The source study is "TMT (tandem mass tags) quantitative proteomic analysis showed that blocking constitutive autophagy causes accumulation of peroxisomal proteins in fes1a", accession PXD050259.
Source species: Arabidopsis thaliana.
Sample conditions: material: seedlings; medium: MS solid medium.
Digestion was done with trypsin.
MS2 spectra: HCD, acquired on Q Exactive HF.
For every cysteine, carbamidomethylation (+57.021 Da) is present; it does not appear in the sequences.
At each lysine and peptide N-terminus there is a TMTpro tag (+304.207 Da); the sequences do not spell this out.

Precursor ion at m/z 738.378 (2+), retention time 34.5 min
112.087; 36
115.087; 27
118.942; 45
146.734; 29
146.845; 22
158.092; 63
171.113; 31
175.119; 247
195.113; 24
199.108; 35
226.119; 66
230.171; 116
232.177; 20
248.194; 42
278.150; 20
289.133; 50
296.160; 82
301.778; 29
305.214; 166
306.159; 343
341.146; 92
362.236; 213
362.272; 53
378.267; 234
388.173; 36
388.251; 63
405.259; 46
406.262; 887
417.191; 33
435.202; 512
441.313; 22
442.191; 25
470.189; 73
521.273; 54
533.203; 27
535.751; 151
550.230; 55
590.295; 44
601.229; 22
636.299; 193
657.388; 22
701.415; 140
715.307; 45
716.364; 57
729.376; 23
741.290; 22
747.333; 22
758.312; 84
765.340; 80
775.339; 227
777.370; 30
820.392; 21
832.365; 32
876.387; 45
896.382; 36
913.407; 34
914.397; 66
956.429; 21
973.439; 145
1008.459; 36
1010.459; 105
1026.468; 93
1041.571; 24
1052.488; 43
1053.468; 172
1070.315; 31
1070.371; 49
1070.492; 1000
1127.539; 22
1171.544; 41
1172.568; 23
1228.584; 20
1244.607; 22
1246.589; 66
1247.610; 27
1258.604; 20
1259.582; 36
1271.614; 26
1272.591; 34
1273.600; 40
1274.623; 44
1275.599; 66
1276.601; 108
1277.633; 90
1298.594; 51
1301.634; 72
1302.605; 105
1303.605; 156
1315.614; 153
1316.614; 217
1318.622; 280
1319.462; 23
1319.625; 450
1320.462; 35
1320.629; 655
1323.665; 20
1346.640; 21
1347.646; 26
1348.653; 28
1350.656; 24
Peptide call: TPPTPQDEMR 99%
Chemical formula: C56[13C]7H103N15[15N]2O21S; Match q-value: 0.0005; Precursor neutral mass: 1474.741 Da
Interpreted peaks: {"y9": 1070.492, "b1": 406.262, "y3": 435.202, "y2": 306.159, "y1": 175.119, "a1": 378.267, "y6": 775.339, "int. PPTPQD": 636.299, "y9-NH3": 1053.468, "tag ion": 305.214, "y9++": 535.751, "y8": 973.439, "b4": 701.415, "int. PQD": 341.146, "y6-NH3": 758.312, "int. PPT": 296.160, "int. PQDE": 470.189, "b9": 1301.634, "int. PQ": 226.119, "y1-NH3": 158.092, "y4": 550.230, "int. PPTPQ": 521.273, "y2-NH3": 289.133, "y7": 876.387, "y9-H2O": 1052.488, "y6++": 388.173, "immonium R-NH3": 112.087, "int. PT": 199.108, "y3-H2O": 417.191, "int. PT-CO": 171.113, "y4-NH3": 533.203, "int. TPQD": 442.191, "int. PP": 195.113, "precursor-H2O++": 729.376, "int. PQDEM": 601.229, "int. PPT-H2O": 278.150}